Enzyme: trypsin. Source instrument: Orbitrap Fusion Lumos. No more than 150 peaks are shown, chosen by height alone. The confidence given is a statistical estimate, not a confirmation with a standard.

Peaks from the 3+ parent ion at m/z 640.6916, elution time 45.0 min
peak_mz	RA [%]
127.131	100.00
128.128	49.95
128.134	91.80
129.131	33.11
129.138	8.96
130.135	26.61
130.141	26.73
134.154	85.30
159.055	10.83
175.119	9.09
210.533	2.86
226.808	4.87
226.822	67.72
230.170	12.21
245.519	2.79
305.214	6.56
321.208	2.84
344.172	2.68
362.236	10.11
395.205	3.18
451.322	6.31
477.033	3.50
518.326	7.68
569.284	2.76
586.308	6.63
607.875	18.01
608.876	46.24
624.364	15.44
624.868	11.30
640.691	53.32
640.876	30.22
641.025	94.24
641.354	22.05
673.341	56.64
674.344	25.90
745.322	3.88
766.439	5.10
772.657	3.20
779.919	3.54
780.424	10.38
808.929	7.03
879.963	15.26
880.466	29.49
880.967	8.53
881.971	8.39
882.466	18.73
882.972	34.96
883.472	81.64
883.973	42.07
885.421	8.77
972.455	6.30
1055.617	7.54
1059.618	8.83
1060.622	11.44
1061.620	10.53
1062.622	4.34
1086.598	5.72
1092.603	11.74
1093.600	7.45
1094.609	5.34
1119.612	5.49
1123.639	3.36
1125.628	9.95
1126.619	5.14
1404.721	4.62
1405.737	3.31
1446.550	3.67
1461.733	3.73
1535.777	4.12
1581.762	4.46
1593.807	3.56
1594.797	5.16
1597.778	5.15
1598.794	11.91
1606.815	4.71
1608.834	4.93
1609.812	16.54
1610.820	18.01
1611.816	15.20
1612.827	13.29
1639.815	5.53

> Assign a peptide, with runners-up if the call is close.
[TMTpro]-GPGK[TMTpro]SPDSPQWR (99%)

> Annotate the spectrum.
127.131 is tag reporter, 128.128 is tag reporter, 128.134 is tag reporter, 129.131 is tag reporter, 129.138 is tag reporter, 130.135 is tag reporter, 130.141 is tag reporter, 134.154 is tag reporter, 175.119 is y1, 305.214 is whole tag, 344.172 is y2-NH3, 362.236 is b1, 518.326 is b5^2, 569.284 is y4-NH3, 586.308 is y4, 624.364 is b7^2, 624.868 is b7^2 M+1, 640.691 is precursor^3, 641.025 is precursor^3 M+1, 641.354 is precursor^3 M+2, 673.341 is y5, 674.344 is y5 M+1, 779.919 is y11^2, 885.421 is y7, 972.455 is y8

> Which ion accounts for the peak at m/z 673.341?
m/z 673.341 is assigned as y5, that is, the last 5 residues (SPQWR), charge 1+.

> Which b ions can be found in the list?
b1, b5 and b7.

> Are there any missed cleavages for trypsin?
The chain stayed uncut after K4, which makes 1.